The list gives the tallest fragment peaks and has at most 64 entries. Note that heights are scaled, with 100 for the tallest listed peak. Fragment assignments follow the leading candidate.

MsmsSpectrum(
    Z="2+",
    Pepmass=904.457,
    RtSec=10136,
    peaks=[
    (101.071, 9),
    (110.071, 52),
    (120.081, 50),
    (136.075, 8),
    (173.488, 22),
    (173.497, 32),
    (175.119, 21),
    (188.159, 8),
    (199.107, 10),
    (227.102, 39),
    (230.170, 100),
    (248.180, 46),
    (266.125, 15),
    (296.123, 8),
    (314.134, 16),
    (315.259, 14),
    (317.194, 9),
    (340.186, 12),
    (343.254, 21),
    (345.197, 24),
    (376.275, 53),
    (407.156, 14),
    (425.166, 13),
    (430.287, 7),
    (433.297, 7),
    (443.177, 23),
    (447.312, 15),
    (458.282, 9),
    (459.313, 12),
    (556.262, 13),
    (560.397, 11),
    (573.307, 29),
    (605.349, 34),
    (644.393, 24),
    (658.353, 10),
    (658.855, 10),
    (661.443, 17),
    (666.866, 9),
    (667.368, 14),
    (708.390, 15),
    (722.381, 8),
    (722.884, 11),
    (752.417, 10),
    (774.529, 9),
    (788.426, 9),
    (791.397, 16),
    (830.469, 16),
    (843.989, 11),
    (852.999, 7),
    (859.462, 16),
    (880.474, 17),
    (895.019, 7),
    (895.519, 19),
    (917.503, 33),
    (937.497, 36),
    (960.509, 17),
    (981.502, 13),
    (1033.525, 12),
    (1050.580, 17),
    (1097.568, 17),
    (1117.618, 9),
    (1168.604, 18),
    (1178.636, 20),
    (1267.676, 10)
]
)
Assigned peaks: immonium Q = 101.071; cleaved tag = 230.170; b3-H2O = 296.123; b3 = 314.134; y1 = 376.275; b4-H2O = 425.166; b4 = 443.177; y2-CH4SO = 459.313; b5 = 556.262; y4-CH4SO = 644.393; y4 = 708.390; y5-CH4SO = 830.469; y6-CH4SO = 917.503; y6 = 981.502; y8-CH4SO = 1117.618
Proposed sequence: (+42.01)-SSPEIASLSWGQM(+15.99)K(+229.16)
Confidence: 90%
PTMs: acetylation on the N-terminus, oxidation on M13 and a TMT 6/10/11-plex tag on K14; Chemical formula: C76[13C]4H127N18[15N]O26S; Theoretical neutral mass: 1806.9025 Da; Backbone bonds with an ion: 6 of 13; From protein: Mth938 domain-containing protein (AAMDC, A0A4X1U924); Residues: 9-22

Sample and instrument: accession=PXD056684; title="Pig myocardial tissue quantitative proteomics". The material is from Sus scrofa domesticus. The sample: strain: Large White; material: myocardial tissue. Protease used: trypsin. MS2 spectra: HCD, acquired on Orbitrap Fusion.